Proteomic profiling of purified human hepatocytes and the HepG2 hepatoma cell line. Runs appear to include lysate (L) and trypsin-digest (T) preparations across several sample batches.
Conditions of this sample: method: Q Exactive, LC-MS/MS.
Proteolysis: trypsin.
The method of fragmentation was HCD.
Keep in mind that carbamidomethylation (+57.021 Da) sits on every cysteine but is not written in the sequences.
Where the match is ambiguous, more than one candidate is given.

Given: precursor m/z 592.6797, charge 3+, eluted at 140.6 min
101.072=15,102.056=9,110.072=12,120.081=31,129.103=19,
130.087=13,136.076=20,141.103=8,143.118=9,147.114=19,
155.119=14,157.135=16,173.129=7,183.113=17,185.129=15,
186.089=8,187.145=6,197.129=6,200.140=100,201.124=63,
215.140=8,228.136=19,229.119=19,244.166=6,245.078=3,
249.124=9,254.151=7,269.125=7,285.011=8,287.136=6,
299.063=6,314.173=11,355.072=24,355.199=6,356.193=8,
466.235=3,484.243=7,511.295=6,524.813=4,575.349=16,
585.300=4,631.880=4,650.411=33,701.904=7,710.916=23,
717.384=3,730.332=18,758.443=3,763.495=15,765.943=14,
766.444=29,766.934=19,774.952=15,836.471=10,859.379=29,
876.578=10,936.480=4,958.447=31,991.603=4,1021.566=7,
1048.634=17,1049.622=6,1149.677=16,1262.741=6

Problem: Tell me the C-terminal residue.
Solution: Lysine (K).

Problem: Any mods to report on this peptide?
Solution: None.

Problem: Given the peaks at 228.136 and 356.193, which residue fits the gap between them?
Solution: A difference of 128.057 is observed; it matches glutamine (Q), residue mass 128.059.

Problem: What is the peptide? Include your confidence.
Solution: NIQGTITGDILPRLHK
Estimated confidence: confident
Also possible: none

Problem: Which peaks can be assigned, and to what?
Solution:
- y1, 147.114
- y5, 650.411
- y6, 763.495
- y7, 876.578
- y8, 991.603
- y9, 1048.634
- y9++, 524.813
- y10, 1149.677
- y10++, 575.349
- y11, 1262.741
- y11++, 631.880
- y13++, 710.916
- y14++, 774.952
- b2, 228.136
- b3, 356.193
- y1-H2O, 129.103
- y1-NH3, 130.087
- y13-H2O++, 701.904
- y14-H2O++, 765.943
- y14-NH3++, 766.444
- a2, 200.140
- int. QG, 186.089
- int. TI-CO, 187.145
- int. TI-H2O, 197.129
- int. DI-CO, 201.124
- int. TI, 215.140
- int. DI, 229.119
- int. QGT-H2O, 269.125
- int. QGT, 287.136
- immonium Q, 101.072
- immonium H, 110.072

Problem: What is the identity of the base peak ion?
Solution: m/z 200.140 represents a2, namely the first 2 residues (NI), charge 1+, minus CO.

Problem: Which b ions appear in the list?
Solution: b2 and b3.